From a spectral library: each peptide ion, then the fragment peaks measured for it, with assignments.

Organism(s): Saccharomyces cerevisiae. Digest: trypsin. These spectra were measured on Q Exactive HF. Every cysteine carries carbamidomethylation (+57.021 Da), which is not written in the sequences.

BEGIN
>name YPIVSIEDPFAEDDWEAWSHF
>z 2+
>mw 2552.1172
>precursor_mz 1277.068
> 179.093 3;
> 183.149 57;
> 187.108 7;
> 195.088 3;
> 197.103 6;
> 201.123 13;
> 207.088 2;
> 208.072 5;
> 211.144 86;
> 217.134 16;
> 225.098 36;
> 229.118 6;
> 233.128 65 (a2);
> 245.129 12;
> 261.123 100 (b2);
> 280.166 9;
> 282.181 12;
> 285.134 11 (y2-H2O);
> 298.175 6;
> 303.145 56 (y2);
> 310.212 54 (internal PIV);
> 316.165 13 (internal PFA);
> 328.201 5;
> 329.185 5;
> 330.144 8;
> 342.202 8;
> 345.140 8;
> 356.197 20 (b3-H2O);
> 360.155 6 (internal DPF);
> 372.167 5 (y3-H2O);
> 374.207 58 (b3);
> 379.234 24;
> 387.165 8 (internal WEA);
> 390.177 29 (y3);
> 393.249 9;
> 397.244 18 (internal PIVS);
> 411.177 7 (internal WSH);
> 417.141 3 (internal DDW);
> 428.255 2;
> 431.190 4 (internal DPFA);
> 442.270 6;
> 443.227 11;
> 445.281 25 (a4);
> 458.225 5;
> 471.186 6;
> 473.276 34 (b4);
> 482.215 5 (internal AWSH);
> 492.318 7;
> 500.177 3;
> 502.191 5 (internal DWEA);
> 510.328 3 (internal PIVSI);
> 514.227 2;
> 528.172 3;
> 532.314 3;
> 541.338 3;
> 542.298 14 (b5-H2O);
> 546.181 5 (internal EDDW);
> 560.235 27 (internal PFAED);
> 576.255 19 (y4);
> 593.248 2;
> 617.219 6;
> 627.385 4;
> 639.370 6 (internal PIVSIE);
> 645.396 8;
> 647.295 21 (y5);
> 655.382 5 (b6-H2O);
> 657.251 6;
> 675.265 26 (internal PFAEDD);
> 746.261 8;
> 754.398 9;
> 758.324 6 (y6-H2O);
> 764.395 6;
> 776.338 9 (y6);
> 790.292 3;
> 815.342 5;
> 833.345 6;
> 861.338 6;
> 917.465 9 (b8);
> 962.413 16 (y7);
> 972.373 2;
> 990.384 8;
> 1061.420 12;
> 1077.434 10 (y8);
> 1105.415 6;
> 1176.445 5;
> 1192.472 5 (y9);
> 1247.495 2;
> 1321.508 3 (y10);
> 1322.508 6;
> 1334.523 2;
> 1392.552 5 (y11);
> 1393.551 7 (y11 iso1);
> 1443.593 3;
> 1471.592 6;
> 1473.795 12;
> 1544.836 6;
> 1618.656 6 (y13-H2O);
> 1636.672 23 (y13);
> 1637.674 32 (y13 iso1);
> 2081.859 5
END
Chance of being right: 99%

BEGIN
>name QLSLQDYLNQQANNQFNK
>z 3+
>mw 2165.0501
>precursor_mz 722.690
> 155.081 6;
> 169.133 7;
> 173.128 34 (internal LS-CO);
> 181.060 6;
> 183.113 7 (internal LS-H2O);
> 184.071 12;
> 196.144 33;
> 197.128 52;
> 200.102 12 (internal QA);
> 201.123 34 (internal LS);
> 209.092 20;
> 212.066 7;
> 214.155 47 (a2);
> 222.087 5;
> 224.139 26 (b2-H2O);
> 225.123 32 (b2-NH3);
> 226.082 49;
> 229.093 16 (internal NN);
> 239.113 17;
> 240.098 24;
> 242.150 59 (b2);
> 249.159 13 (internal YL-CO);
> 251.102 40 (internal DY-CO);
> 257.124 5 (internal QQ);
> 261.156 56 (y2);
> 276.134 13 (internal QF);
> 277.154 18 (internal YL);
> 279.098 25 (internal DY);
> 283.103 6;
> 287.097 11;
> 292.129 5;
> 293.161 6;
> 294.144 14;
> 300.130 13 (internal ANN);
> 311.171 44 (b3-H2O);
> 317.156 13 (y5-NH3^2);
> 320.180 5;
> 323.098 5;
> 329.182 36 (b3);
> 336.129 12;
> 337.113 20;
> 340.124 16;
> 344.124 7;
> 354.141 12;
> 357.176 20 (internal LQD);
> 362.133 6;
> 373.150 7;
> 379.233 19;
> 389.145 6;
> 390.176 15 (internal NQF);
> 393.149 5;
> 394.135 15;
> 397.243 15;
> 406.244 6;
> 407.156 25 (internal QDY);
> 408.224 53 (y3);
> 411.161 15;
> 416.236 5;
> 424.255 31 (b4-H2O);
> 428.188 18 (internal QANN);
> 434.266 6;
> 442.266 19 (b4);
> 444.209 21 (internal SLQD);
> 460.220 5;
> 462.216 17;
> 470.168 6;
> 474.235 6;
> 484.217 6;
> 492.246 5;
> 502.228 13;
> 505.165 15;
> 518.269 13 (y4-H2O);
> 519.256 22 (y4-NH3);
> 522.193 21;
> 536.281 16 (y4);
> 539.222 21;
> 552.316 25 (b5-H2O);
> 557.292 5;
> 579.274 5;
> 589.262 12;
> 591.311 14;
> 607.270 7;
> 633.298 16 (y5-NH3);
> 650.322 36 (y5);
> 667.340 100 (b6-H2O);
> 685.356 27 (b6);
> 702.346 6;
> 720.357 6;
> 747.339 12 (y6-NH3);
> 764.367 48 (y6);
> 818.377 17 (y7-NH3);
> 830.403 48 (b7-H2O);
> 835.404 58 (y7);
> 848.413 18 (b7);
> 943.489 7 (b8-H2O);
> 946.438 23 (y8-NH3);
> 963.465 12 (y8);
> 1074.494 16 (y9-NH3);
> 1091.522 5 (y9);
> 1188.530 6 (y10-NH3)
END
Chance of being right: 99%

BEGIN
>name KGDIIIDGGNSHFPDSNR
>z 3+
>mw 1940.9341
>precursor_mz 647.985
> 136.076 12;
> 145.095 3;
> 147.113 18;
> 157.134 3;
> 158.092 5 (y1-NH3);
> 162.708 4;
> 167.081 3;
> 169.097 16 (b2-NH3);
> 175.119 19 (y1);
> 181.097 9;
> 186.123 20 (b2);
> 191.118 4;
> 195.077 3;
> 197.128 6;
> 199.180 42;
> 204.134 42;
> 213.087 5;
> 215.139 7;
> 216.098 9;
> 219.113 5;
> 225.098 5;
> 226.118 6;
> 227.175 57;
> 233.165 5;
> 236.610 3;
> 238.155 27;
> 242.150 6;
> 245.095 4;
> 249.122 3;
> 255.145 4;
> 257.139 6;
> 261.159 4;
> 266.150 21;
> 275.171 66;
> 279.133 14;
> 283.139 4 (b3-H2O);
> 284.124 18 (b3-NH3);
> 286.139 20 (internal GDI);
> 294.180 5;
> 301.150 14 (b3);
> 303.945 3;
> 314.134 17;
> 316.166 24;
> 329.222 7;
> 353.182 4;
> 358.180 5 (y3-H2O);
> 361.223 4;
> 369.213 11 (b7-H2O^2);
> 374.244 41;
> 376.193 58 (y3);
> 379.698 3;
> 386.241 10 (a4);
> 389.218 13;
> 396.152 3;
> 397.210 4 (b4-NH3);
> 399.223 7 (internal GDII);
> 414.235 12 (b4);
> 422.240 100;
> 445.282 3;
> 453.181 3;
> 474.192 5 (y4-NH3);
> 499.323 11 (a5);
> 527.319 5 (b5);
> 535.321 5;
> 544.276 3;
> 568.208 4;
> 571.246 7 (y5-NH3);
> 588.274 84 (y5);
> 597.589 3;
> 600.252 6;
> 635.351 4;
> 640.401 3 (b6);
> 682.306 3;
> 715.276 4;
> 716.366 11;
> 735.342 45 (y6);
> 739.406 4;
> 751.341 3;
> 872.400 13 (y7);
> 959.435 4 (y8);
> 1053.538 4;
> 1187.515 4 (y11);
> 1188.512 5 (y11 iso1);
> 1302.544 5 (y12);
> 1415.621 5 (y13)
END
Chance of being right: 98%

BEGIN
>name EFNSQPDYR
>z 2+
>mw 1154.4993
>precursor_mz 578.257
> 84.045 6 (immonium E-H2O);
> 86.097 15;
> 101.071 3 (immonium Q);
> 102.055 6 (a1);
> 105.066 1;
> 110.072 9;
> 115.087 1;
> 120.081 26 (immonium F);
> 129.102 6;
> 136.076 6 (immonium Y);
> 139.050 2;
> 147.113 1;
> 155.081 2;
> 156.076 2;
> 157.097 4;
> 167.081 3;
> 174.087 2;
> 175.119 14 (y1);
> 181.060 1;
> 184.072 4;
> 185.092 7 (internal PD-CO);
> 198.087 1 (internal SQ-H2O);
> 199.180 5;
> 201.087 11;
> 204.102 3;
> 206.092 4;
> 213.087 5 (internal PD);
> 216.098 4 (internal SQ);
> 219.097 2;
> 224.103 1;
> 227.175 3;
> 229.118 10;
> 231.113 32;
> 242.113 1;
> 243.080 3;
> 249.123 24 (a2);
> 258.123 1;
> 259.107 10 (b2-H2O);
> 261.090 16;
> 267.108 3;
> 275.634 1 (y4^2);
> 277.118 2 (b2);
> 285.119 11;
> 295.103 1;
> 310.118 2;
> 312.130 2;
> 313.114 2;
> 314.152 3;
> 321.155 8 (y2-NH3);
> 328.129 2;
> 338.182 100 (y2);
> 342.148 3;
> 349.151 2 (internal FNS);
> 360.159 2;
> 373.150 7 (b3-H2O);
> 376.150 2 (internal PDY);
> 415.242 2;
> 436.182 3 (y3-NH3);
> 442.168 4;
> 453.208 3 (y3);
> 460.181 5 (b4-H2O);
> 533.235 8 (y4-NH3);
> 550.261 20 (y4);
> 661.294 3 (y5-NH3);
> 678.317 3 (y5);
> 758.350 1;
> 760.392 1;
> 765.352 7 (y6);
> 829.475 3;
> 844.373 2;
> 845.383 2;
> 862.371 2 (y7-NH3);
> 879.395 6 (y7);
> 946.458 3
END
Chance of being right: 99%

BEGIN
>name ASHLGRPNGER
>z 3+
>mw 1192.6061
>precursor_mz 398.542
> 83.061 10;
> 84.081 12;
> 86.097 17 (immonium L/I);
> 93.045 2;
> 95.061 2;
> 97.619 1;
> 102.055 2 (immonium E);
> 107.405 2;
> 110.072 100 (immonium H);
> 113.071 7;
> 115.087 9;
> 117.683 1;
> 122.210 1;
> 129.102 4;
> 131.082 5 (a2);
> 136.087 1;
> 138.066 5;
> 140.082 5;
> 152.082 1;
> 158.092 9 (y1-NH3);
> 166.061 6;
> 171.113 2 (internal LG);
> 173.814 1;
> 175.119 39 (y1);
> 178.134 2;
> 179.093 7;
> 195.088 4;
> 197.103 15 (internal SH-CO);
> 207.088 7 (internal SH-H2O);
> 212.103 2 (internal PN);
> 213.956 8;
> 223.155 12 (internal HL-CO);
> 225.098 21 (internal SH);
> 231.124 4;
> 234.135 1;
> 237.135 1;
> 248.115 4;
> 251.150 8 (internal HL);
> 260.115 8;
> 269.125 2 (internal PNG);
> 275.659 1;
> 278.127 6 (b3-H2O);
> 286.643 5 (y5^2);
> 296.135 4 (b3);
> 299.220 1;
> 302.787 1;
> 310.187 2;
> 327.213 8 (internal LGR);
> 334.207 5;
> 345.853 6 (y9^3);
> 349.179 1;
> 353.146 1;
> 356.181 4 (y6-NH3^2);
> 361.182 7 (y3);
> 364.693 1 (y6^2);
> 380.042 1;
> 393.204 31 (y7^2);
> 409.229 4;
> 413.648 1;
> 430.276 5;
> 431.279 5;
> 441.233 5 (y8-NH3^2);
> 449.746 56 (y8^2);
> 458.200 5 (y4-NH3);
> 464.274 1 (internal HLGR);
> 475.227 6 (y4);
> 486.193 1;
> 500.756 1;
> 512.244 1;
> 518.275 2 (y9^2);
> 529.346 5;
> 530.348 10;
> 554.268 4 (y5-H2O);
> 555.254 6 (y5-NH3);
> 567.342 1;
> 572.278 36 (y5);
> 583.295 2;
> 595.331 2;
> 611.286 2;
> 629.299 2;
> 667.409 2;
> 696.378 6;
> 711.343 1;
> 724.372 6;
> 742.383 7;
> 768.373 12 (y7-NH3);
> 807.820 1;
> 838.452 1;
> 881.455 2 (y8-NH3);
> 1050.195 1;
> 1182.314 1;
> 1188.167 1
END
Chance of being right: 99%